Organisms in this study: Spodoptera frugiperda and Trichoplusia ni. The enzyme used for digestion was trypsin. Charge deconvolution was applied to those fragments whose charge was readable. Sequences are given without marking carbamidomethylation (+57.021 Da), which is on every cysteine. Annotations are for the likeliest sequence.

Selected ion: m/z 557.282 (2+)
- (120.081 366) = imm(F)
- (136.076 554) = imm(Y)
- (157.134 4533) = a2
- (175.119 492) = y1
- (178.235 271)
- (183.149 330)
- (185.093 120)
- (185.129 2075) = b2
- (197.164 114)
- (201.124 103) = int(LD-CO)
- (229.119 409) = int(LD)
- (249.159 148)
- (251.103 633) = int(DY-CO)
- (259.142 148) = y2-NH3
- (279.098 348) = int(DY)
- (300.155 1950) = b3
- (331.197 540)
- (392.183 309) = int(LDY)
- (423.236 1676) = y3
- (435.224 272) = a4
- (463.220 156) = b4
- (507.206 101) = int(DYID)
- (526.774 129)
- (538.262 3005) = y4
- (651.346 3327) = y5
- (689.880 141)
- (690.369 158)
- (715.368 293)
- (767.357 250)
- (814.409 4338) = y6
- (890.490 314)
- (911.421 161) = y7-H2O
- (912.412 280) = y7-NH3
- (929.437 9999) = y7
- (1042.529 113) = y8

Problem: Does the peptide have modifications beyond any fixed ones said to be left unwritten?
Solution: The answer is no.

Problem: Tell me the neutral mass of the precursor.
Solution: By the relation M = (m/z − 1.00728) × 2, M is 1112.549 Da.

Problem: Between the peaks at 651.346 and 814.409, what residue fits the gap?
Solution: Measured gap 163.063 versus residue mass 163.063: a match to tyrosine (Y).

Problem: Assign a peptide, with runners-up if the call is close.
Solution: ALDYIDFTR
Conf.: high
Other contenders: none

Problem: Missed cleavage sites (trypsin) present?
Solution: Missed cleavages: none.

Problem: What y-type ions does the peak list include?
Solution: y1, y3, y4, y5, y6, y7 and y8.

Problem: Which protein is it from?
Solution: Spectrin alpha chain isoform X1 (LOC118262349, A0A9R0DVP7, Spodoptera frugiperda), residues 2436 to 2444 (not unique: other genes encoding it, 1).

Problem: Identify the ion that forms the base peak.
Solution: The peak at m/z 929.437 is y7: the last 7 residues (DYIDFTR), charge 1+.